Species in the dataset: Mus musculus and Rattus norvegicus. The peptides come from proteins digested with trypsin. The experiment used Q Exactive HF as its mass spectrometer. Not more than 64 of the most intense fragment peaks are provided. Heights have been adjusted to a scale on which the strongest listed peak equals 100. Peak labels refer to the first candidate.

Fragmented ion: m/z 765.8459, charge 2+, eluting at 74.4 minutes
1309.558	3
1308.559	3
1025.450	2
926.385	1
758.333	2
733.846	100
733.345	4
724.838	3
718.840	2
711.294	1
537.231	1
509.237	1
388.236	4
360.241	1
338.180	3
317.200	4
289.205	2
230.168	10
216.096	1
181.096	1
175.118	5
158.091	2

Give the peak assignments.
y1-NH3+ (158.091), y1+ (175.118), intact tag (230.168), a1+ (289.205), b1+ (317.200), a2+ (360.241), b2+ (388.236), a3+ (509.237), b3+ (537.231), b5+ (711.294), precursor-CH4SO++ (733.846), b7+ (926.385), b8+ (1025.450)

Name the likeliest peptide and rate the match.
(tmt)-SAC(mmts)SSQSVSPM(ox)R
Est. probability: 99%
Also possible: none found

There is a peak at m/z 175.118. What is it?
m/z 175.118 is identified as y1+, representing the last residue (R), charge 1+.

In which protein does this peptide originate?
Growth factor receptor-bound protein 14 (Grb14, O88900, Rattus norvegicus), residues 356 to 367.

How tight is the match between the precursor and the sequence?
Using the theoretical m/z of 765.8492, one obtains an error of -4.4 ppm.